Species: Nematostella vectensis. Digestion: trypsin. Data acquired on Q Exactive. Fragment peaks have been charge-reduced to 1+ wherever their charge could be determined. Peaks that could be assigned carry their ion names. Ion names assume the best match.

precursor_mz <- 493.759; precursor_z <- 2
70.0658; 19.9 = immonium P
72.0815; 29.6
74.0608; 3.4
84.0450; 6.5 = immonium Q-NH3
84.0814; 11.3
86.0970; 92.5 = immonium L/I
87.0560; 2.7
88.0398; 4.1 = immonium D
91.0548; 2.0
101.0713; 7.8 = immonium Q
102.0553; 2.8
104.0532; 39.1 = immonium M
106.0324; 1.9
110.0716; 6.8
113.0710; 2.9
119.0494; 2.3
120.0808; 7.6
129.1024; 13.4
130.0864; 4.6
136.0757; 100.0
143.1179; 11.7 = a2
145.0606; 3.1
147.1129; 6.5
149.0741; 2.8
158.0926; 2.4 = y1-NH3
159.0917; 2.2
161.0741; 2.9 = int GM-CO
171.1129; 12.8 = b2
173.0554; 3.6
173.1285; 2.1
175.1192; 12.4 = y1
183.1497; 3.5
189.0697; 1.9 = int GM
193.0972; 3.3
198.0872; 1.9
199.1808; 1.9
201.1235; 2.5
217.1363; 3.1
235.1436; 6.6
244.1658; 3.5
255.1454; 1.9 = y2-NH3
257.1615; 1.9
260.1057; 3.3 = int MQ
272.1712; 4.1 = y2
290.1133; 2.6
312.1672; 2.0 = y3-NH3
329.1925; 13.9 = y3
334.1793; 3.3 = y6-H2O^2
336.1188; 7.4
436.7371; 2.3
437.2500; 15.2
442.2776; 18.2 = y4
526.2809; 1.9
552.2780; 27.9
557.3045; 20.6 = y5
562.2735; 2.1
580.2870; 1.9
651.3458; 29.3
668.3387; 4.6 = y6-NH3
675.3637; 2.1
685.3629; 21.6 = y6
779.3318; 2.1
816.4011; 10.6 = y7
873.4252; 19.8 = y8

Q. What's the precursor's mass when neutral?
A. Result 985.503 Da; calc: (m/z − 1.00728) × 2.

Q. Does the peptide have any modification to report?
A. No modification to report.

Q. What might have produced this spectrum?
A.
  LGMQDLGPR [99%]